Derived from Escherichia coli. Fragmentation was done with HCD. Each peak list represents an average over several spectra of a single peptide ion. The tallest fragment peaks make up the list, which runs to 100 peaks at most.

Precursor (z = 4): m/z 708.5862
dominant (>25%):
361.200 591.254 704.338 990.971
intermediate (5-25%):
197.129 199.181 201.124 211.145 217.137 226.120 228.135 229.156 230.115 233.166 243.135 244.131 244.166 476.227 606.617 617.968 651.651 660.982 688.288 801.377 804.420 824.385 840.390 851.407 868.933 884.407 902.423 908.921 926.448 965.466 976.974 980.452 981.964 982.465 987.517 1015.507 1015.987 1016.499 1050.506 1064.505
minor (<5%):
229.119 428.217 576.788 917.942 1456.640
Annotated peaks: internal LD-CO 201.12, internal LD 229.12, internal EI 243.14, y2 361.20, y3 476.23, b10++ 576.79, y4 591.25, b16+++ 617.97, b17+++ 660.98, b6 688.29, y5 704.34, b7 801.38, b14++ 804.42, b21+++ 824.39, y13++ 840.39, y6 851.41, b15++ 868.93, b8-H2O 884.41, b8 902.42, y14++ 908.92, b16-NH3++ 917.94, b16++ 926.45, y15++ 965.47, y7 980.45, b17-H2O++ 981.96, b17-NH3++ 982.47, a9 987.52, b17++ 990.97, b9 1015.51, y16++ 1015.99, y16++ 13C 1016.50, b18++ 1064.51
Assignment: EDRGTEITLHLREGEDEFLDDWR 99%
Molecular formula: C121H183N35O44
Backbone bonds with an ion: 13 of 22